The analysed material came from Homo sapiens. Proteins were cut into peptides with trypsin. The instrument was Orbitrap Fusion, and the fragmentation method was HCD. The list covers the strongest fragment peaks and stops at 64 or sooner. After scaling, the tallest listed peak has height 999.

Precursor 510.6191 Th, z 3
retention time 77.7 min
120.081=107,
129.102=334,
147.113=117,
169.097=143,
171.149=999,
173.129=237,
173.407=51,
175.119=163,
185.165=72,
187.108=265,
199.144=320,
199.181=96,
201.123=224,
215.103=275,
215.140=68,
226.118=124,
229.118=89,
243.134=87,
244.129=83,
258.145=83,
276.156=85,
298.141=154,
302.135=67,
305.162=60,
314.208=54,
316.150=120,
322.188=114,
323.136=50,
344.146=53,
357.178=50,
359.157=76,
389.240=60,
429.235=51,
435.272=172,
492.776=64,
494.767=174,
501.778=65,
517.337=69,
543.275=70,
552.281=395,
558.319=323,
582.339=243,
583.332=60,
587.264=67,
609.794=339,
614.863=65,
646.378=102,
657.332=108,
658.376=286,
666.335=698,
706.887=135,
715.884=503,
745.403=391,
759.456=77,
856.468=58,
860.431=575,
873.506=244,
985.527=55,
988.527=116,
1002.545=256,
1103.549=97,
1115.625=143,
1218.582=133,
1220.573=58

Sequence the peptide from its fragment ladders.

The precursor ion at m/z 510.6191 carries charge 3+, so its neutral mass is 1528.835 Da.

y ladder (C-terminus first), start = water + proton (19.018):
y1 147.113: +128.095 = K
y2 276.156: +129.043 = E
y3 389.240: +113.084 = L/I
y4 517.337: +128.097 = K
y5 646.378: +129.041 = E
y6 759.456: +113.078 = L/I
y7 873.506: +114.050 = N
y8 1002.545: +129.039 = E
y9 1115.625: +113.080 = L/I
MH+ minus the last y ion: 414.22 = a gap, not read here

In the b series, reading runs from the N-terminus and begins at a proton (1.007):
b2 215.103: +214.096 = a gap that may be D + V (this step gives no order)
b3 302.135: +87.032 = S

From b 302.135, y 1115.625 and the neutral mass: 113.09 = L/I

These singly charged ions give only part of the sequence: <214.096>SLLENLEKLEK. Leu and Ile weigh the same, so both are written L.

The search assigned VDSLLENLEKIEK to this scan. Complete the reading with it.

214.096: VD, 214.095 by calculation
The whole peptide comes to 1528.835 Da, against 1528.835 measured.

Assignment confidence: almost certain, 99%
Fragment annotation: 147.11 is y1, 276.16 is y2, 389.24 is y3, 517.34 is y4, 646.38 is y5, 759.46 is y6, 873.51 is y7, 1002.55 is y8, 501.78 is y8++, 1115.63 is y9, 558.32 is y9++, 614.86 is y10++, 658.38 is y11++, 715.88 is y12++, 215.10 is b2, 302.14 is b3, 129.10 is y1-H2O, 258.15 is y2-H2O, 856.47 is y7-NH3, 985.53 is y8-NH3, 492.78 is y8-H2O++, 706.89 is y12-H2O++, 187.11 is a2, 298.14 is int(DSL-H2O), 314.21 is int(SLL), 316.15 is int(DSL), 357.18 is int(LEN), 429.24 is int(DSLL)
Another precursor seems to contribute: VVLDDKDYFLFR [z=3] - 175.12 is y1, 199.14 is b2, 322.19 is y2, 435.27 is y3, 582.34 is y4, 745.40 is y5, 860.43 is y6, 988.53 is y7, 1103.55 is y8, 1218.58 is y9